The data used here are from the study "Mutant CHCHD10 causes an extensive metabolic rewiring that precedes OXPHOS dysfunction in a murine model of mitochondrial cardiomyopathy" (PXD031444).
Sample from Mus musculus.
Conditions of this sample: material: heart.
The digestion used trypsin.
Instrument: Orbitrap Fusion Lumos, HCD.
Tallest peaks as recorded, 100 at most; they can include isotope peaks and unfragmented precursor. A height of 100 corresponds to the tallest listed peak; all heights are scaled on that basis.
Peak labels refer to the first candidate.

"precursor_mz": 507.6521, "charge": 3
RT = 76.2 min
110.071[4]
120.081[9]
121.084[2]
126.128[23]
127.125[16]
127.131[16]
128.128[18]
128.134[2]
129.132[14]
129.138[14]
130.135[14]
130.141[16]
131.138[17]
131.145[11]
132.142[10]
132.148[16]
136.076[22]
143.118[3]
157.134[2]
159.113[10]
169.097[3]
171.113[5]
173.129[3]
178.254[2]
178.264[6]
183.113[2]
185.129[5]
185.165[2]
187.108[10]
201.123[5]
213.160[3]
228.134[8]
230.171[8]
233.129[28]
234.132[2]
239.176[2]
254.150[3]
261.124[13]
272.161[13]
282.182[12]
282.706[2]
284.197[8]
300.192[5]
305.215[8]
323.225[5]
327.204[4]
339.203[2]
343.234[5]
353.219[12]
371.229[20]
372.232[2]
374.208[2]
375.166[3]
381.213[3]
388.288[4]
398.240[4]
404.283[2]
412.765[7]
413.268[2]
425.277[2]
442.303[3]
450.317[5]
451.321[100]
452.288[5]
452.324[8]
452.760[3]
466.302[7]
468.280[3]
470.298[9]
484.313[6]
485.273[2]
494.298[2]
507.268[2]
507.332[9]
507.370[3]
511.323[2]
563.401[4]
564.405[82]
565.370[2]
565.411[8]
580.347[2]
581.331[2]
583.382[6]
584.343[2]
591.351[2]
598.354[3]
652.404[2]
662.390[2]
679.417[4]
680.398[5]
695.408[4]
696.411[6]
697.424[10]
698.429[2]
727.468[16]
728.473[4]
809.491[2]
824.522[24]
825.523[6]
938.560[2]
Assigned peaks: 451.321 = y1 | 564.405 = y2 | 282.706 = y2²⁺ | 727.468 = y3 | 824.522 = y4 | 412.765 = y4²⁺ | 938.560 = y5 | 187.108 = b2 | 300.192 = b3 | 371.229 = b4 | 470.298 = b5 | 583.382 = b6 | 697.424 = b7 | 169.097 = b2-H2O | 282.182 = b3-H2O | 353.219 = b4-H2O | 452.288 = b5-H2O | 565.370 = b6-H2O | 679.417 = b7-H2O | 680.398 = b7-NH3 | 159.113 = a2 | 343.234 = a4 | 442.303 = a5 | 143.118 = internal-AV-CO | 157.134 = internal-LA-CO | 171.113 = internal-AV | 173.129 = internal-SL-CO | 183.113 = internal-SL-H2O | 185.129 = internal-LA | 185.165 = internal-VL-CO | 201.123 = internal-SL | 213.160 = internal-VL | 228.134 = internal-LN | 233.129 = internal-PY-CO | 254.150 = internal-SLA-H2O | 261.124 = internal-PY | 272.161 = internal-SLA | 284.197 = internal-LAV | 327.204 = internal-VLN | 374.208 = internal-PYI | 375.166 = internal-NPY | 398.240 = internal-AVLN | 136.076 = immonium Y | 305.215 = tag ion | 126.128 = tag reporter | 127.125 = tag reporter | 127.131 = tag reporter | 128.128 = tag reporter | 128.134 = tag reporter | 129.132 = tag reporter | 129.138 = tag reporter | 130.135 = tag reporter | 130.141 = tag reporter | 131.138 = tag reporter | 131.145 = tag reporter | 132.142 = tag reporter | 132.148 = tag reporter | 234.132 = internal-PY-CO 13C | 372.232 = b4 13C | 413.268 = y4²⁺ 13C | 452.324 = y1 13C | 565.411 = y2 13C | 698.429 = b7 13C | 728.473 = y3 13C | 825.523 = y4 13C
Candidates, best first:
- VSLAVLNPYIK[TMTpro], 0.99
Monoisotopic mass: 1519.9299 Da; Precursor error: +3.0 ppm; Bond coverage: 9 of 10; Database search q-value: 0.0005; Neutral mass: 1519.934 Da; Order not shown by the fragments: V1-S2